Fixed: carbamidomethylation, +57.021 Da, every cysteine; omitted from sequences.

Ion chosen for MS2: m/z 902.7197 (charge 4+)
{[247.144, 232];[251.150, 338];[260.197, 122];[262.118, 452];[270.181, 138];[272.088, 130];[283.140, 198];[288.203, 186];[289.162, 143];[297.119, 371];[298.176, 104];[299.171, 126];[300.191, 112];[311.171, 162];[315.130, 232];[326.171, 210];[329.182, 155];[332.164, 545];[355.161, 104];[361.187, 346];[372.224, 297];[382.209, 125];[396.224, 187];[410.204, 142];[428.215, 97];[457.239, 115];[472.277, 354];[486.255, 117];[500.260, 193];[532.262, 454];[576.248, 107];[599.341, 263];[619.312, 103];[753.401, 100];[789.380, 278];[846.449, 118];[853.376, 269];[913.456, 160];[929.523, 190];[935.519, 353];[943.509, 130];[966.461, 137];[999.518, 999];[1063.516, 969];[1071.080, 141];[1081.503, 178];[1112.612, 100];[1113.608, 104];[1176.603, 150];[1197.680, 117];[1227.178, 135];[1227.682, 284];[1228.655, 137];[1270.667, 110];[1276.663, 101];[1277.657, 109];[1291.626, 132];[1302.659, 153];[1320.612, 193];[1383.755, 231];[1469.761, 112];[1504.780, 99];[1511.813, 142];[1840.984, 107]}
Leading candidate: TMVFNINTLQWDEKLLKELDIPLSM(+15.99)M(+15.99)PEVK
Probability correct: 0.90
Theoretical neutral mass: 3606.8388 Da
Matched intensity: 45%
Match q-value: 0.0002
From protein: Glycerol kinase (glpK, B6ER09)
Protein positions: 190-219
Organism: Aliivibrio salmonicida
Ion assignments: 999.52 -> y9-CH4SO, 1063.52 -> y9, 332.16 -> b3, 532.26 -> y9^2, 472.28 -> y4, 361.19 -> int. VFN, 789.38 -> y7-CH4SO, 853.38 -> y7, 326.17 -> int. DIP, 500.26 -> y9-CH4SO^2, 311.17 -> int. INT-H2O, 329.18 -> int. INT, 1176.60 -> y10, 966.46 -> y8, 1291.63 -> y11, 486.26 -> int. DEKL, 457.24 -> int. NTLQ, 1469.76 -> y13-CH4SO, 576.25 -> b5-NH3, 298.18 -> int. PLS, 619.31 -> y5

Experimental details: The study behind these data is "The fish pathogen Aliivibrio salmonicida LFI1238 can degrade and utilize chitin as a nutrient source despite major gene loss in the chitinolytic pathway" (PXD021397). Sample: Aliivibrio salmonicida LFI1238. Conditions of this sample: strain: LFI1238; medium: minimal medium with 1% beta-chitin as sole carbon source; time: mid-exponential phase. Enzyme used for proteolysis: trypsin. Tandem mass spectra were obtained on Q Exactive by means of HCD fragmentation.